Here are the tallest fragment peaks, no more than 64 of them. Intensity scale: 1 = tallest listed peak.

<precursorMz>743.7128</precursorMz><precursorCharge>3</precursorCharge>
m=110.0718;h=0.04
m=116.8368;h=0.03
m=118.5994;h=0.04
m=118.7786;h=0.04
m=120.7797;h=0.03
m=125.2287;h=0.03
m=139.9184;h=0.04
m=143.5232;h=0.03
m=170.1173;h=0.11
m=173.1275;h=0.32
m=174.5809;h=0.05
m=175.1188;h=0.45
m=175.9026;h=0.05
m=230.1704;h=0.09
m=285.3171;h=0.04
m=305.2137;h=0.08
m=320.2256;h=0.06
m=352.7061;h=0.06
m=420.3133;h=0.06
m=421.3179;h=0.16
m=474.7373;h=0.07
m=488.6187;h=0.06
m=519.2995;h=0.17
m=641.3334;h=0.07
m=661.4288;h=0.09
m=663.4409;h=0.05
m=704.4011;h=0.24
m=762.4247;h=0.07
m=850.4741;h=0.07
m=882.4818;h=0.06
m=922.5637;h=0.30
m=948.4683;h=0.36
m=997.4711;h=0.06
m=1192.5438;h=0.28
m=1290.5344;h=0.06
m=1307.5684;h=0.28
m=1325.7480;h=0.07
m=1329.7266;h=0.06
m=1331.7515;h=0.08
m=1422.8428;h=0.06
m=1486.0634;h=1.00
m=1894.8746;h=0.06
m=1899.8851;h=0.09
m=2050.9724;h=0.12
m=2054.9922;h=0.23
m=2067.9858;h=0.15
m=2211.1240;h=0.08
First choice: [TMTpro]-RQDEDEDDSLK[TMTpro]DR (prob. 90%)
Modified residues: a TMTpro tag on the N-terminus and a TMTpro tag on K11
Chemical formula: C78[13C]14H151N23[15N]4O36
Calculated monoisotopic mass: 2228.1166 Da
Share of listed intensity explained: 40%
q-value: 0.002
Species: Mus musculus
Order not fixed by the main ion series: R1-D3, E4-D5, E6-D7, S9-D12
Peak assignments: 175.1188: y1+ +R, 922.5637: y5+, 519.2995: y6++ +D, 641.3334: y8++ +ED, 704.4011: b3+ +[TMTpro]-RQD, 352.7061: b3++, 948.4683: b5+ +ED, 474.7373: b5++, 1192.5438: b7+ +ED, 1307.5684: b8+ +D, 1290.5344: b8-NH3+, 305.2137: tag ion

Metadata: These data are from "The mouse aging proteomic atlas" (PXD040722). The sample was taken from Mus musculus. The sample: strain: C57BL/6J; genotype: wild type; mixed in run: ages 6, 15, 24 and 30 months. Enzyme: trypsin. The experiment used Orbitrap Fusion Lumos as its mass spectrometer.